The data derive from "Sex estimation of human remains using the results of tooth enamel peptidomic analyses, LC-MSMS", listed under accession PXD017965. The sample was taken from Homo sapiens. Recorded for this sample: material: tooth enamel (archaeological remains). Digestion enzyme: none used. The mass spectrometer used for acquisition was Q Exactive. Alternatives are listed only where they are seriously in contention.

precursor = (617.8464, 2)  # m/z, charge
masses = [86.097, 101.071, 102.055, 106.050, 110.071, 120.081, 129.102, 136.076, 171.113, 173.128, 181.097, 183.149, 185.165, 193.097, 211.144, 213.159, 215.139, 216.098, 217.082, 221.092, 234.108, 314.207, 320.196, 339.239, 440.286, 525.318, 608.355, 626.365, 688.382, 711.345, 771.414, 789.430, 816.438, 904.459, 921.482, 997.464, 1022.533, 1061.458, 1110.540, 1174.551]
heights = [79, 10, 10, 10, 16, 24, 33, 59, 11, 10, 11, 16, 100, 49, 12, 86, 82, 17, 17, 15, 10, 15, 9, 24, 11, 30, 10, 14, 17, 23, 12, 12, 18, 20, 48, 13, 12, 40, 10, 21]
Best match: VLTPLKWYQS
Match probability: 0.99
PTMs: none; Molecular formula: C60H91N13O15; Calculated mass: 1233.6758 Da; Mass error: +2.0 ppm; Intensity explained: 69%; Bonds covered: 5 of 9; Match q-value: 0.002; Precursor neutral mass: 1233.678 Da; Order not fixed by the main ion series: V1-L2, P4-L5, K6-Y8
Identified fragments:
y1	106.050
y2	234.108
y5	711.345
y7	921.482
y8	1022.533
b2	213.159
b3	314.207
y2-H2O	216.098
y2-NH3	217.082
y7-NH3	904.459
a2	185.165
int(PL-CO)	183.149
int(PL)	211.144
int(LT)	215.139
int(PLK)	339.239
int(TPLK)	440.286
int(PLKW)	525.318
int(PLKWY)	688.382
int(PLKWYQ)	816.438
imm(L/I)	86.097
imm(Q)	101.071
imm(Y)	136.076